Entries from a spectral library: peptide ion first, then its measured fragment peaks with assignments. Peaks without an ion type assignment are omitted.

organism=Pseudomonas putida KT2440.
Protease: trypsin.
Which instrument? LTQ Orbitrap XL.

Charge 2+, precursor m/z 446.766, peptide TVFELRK
72.081   221 (imm V), 86.097   49 (imm L/I), 120.081   148 (imm F), 129.102   89 (y1-H2O+), 147.112   13 (y1+), 173.128   1000 (a2+), 201.123   212 (b2+), 346.706   180 (y5++), 416.297   87 (y3+), 545.338   49 (y4+)
692.406   559 (y5+)
ID confidence: firm